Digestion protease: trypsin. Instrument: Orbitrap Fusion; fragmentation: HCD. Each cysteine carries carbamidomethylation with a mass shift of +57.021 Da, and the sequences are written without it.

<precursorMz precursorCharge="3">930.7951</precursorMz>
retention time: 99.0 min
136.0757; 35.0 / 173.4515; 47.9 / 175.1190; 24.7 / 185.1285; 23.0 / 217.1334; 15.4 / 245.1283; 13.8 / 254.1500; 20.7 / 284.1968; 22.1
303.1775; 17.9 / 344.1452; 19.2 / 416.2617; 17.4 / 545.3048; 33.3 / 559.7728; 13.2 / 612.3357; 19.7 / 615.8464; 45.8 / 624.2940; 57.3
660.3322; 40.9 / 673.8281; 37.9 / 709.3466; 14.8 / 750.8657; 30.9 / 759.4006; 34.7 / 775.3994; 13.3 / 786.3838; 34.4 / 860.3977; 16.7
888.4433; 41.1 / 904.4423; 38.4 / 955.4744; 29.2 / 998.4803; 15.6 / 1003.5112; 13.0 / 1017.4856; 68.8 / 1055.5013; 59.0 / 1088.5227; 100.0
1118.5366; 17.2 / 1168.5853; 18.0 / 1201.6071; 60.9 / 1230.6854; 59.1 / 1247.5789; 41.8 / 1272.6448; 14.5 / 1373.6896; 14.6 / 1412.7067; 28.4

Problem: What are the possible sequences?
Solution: DDIPKSEVAYEVATAIAEEVDELQR [0.99]

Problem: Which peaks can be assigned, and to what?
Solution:
136.0757,immonium Y
175.1190,y1
303.1775,y2
344.1452,b3
416.2617,y3
545.3048,y4
559.7728,b10++
612.3357,internal-PKSEVA
624.2940,b11++
660.3322,y5
673.8281,b12++
709.3466,b13++
750.8657,b14-H2O++
759.4006,y6
786.3838,b15-H2O++
888.4433,y7
955.4744,b9
1003.5112,y18++
1017.4856,y8
1088.5227,y9
1118.5366,b10
1201.6071,y10
1247.5789,b11
1272.6448,y11
1373.6896,y12
Probable second peptide in the scan: ALVLNSIGLVTALNPFIGYENSTSVAK/3 at m/z 931.18, with b2 185.1285, b3 284.1968, y9 998.4803, y10 1055.5013, y11 1168.5853, y13 1412.7067